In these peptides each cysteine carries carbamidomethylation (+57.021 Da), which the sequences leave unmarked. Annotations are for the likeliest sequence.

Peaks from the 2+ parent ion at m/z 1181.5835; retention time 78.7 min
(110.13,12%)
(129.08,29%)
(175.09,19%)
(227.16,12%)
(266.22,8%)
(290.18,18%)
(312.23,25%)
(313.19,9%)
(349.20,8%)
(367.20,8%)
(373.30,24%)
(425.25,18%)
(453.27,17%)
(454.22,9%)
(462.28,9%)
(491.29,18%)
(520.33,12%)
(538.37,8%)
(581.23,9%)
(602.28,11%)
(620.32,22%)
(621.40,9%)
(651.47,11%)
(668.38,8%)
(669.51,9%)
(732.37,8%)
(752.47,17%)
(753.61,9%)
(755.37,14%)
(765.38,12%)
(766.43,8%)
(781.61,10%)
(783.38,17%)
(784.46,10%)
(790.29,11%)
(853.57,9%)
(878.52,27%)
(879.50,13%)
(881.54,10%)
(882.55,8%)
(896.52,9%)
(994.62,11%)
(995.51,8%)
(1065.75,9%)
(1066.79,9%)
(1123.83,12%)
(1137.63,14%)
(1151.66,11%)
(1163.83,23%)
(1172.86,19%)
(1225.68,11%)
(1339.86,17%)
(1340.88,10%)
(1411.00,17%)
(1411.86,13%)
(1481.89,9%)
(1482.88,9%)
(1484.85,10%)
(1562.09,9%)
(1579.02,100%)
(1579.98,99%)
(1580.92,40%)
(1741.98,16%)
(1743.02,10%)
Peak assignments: 129.08: b2, 878.52: y8, 373.30: y3, 620.32: b7-H2O, 1172.86: prec-H2O²⁺, 755.37: y13²⁺, 1137.63: b11, 879.50: y8 isotope, 110.13: H immonium, 520.33: y4, 1225.68: y11, 1484.85: b14, 781.61: y7, 621.40: b7-H2O isotope, 669.51: b13²⁺, 462.28: b5-H2O, 853.57: b9, 266.22: b3, 349.20: b4-H2O, 367.20: b4
Best candidate: AGHTLASTNFHSLFPGGFFPEK (fairly high); alternatively DSKCEYPAACNALETLLIHR isolated at M+1 (very low)
Different peptides fit this precursor.
PTMs: none | Chemical formula: C111H156N28O30 | Calculated monoisotopic mass: 2361.1542 Da | Precursor error: -0.7 ppm | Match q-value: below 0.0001 | Protein match: Uncharacterized protein (TGME49_292950, A0A125YMU5) | Location: 1011-1032 | Protein's organism: Toxoplasma gondii | Neutral mass: 2361.152 Da

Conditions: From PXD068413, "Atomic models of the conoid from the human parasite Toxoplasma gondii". The sample derives from Toxoplasma gondii. Protein cleavage by trypsin. Spectra were acquired on Orbitrap Eclipse. Fragment m/z values are accurate only to about 0.5.